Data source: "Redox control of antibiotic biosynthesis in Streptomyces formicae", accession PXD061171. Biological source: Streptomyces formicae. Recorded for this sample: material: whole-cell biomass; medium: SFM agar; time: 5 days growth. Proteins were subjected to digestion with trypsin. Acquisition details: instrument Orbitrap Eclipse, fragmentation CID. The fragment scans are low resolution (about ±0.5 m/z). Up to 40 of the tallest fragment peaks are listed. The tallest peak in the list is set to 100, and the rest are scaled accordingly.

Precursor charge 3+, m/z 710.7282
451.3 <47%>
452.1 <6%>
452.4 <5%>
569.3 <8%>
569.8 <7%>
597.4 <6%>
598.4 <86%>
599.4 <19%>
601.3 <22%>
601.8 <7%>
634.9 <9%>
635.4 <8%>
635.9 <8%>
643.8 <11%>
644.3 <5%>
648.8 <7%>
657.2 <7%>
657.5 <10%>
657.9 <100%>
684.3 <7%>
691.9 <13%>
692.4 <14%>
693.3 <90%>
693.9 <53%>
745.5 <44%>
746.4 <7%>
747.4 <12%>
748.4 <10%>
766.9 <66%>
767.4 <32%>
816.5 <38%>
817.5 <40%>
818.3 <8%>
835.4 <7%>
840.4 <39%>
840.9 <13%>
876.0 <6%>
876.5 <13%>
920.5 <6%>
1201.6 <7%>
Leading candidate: [TMTpro]-NLGDLPDDGIAFFK[TMTpro]
Assignment confidence: highly likely, 90%
Elemental formula: C86[13C]14H154N18[15N]4O28; Calculated mass: 2129.1654 Da; Error: -1.2 ppm; Explained intensity: 59%; Bond coverage: 6 of 13; Organism: Streptomyces formicae; Residues whose order the peaks leave open: N1-L5, P6-G9
What each peak is: 451.3 (y1), 452.1 (y1+i), 598.4 (y2), 599.4 (y2+i), 601.3 (b9²⁺), 657.5 (y9²⁺), 693.3 (b11²⁺), 745.5 (y3), 746.4 (y3+i), 766.9 (b12²⁺), 816.5 (y4), 817.5 (b5), 818.3 (b5+i), 840.4 (b13²⁺), 1201.6 (b9)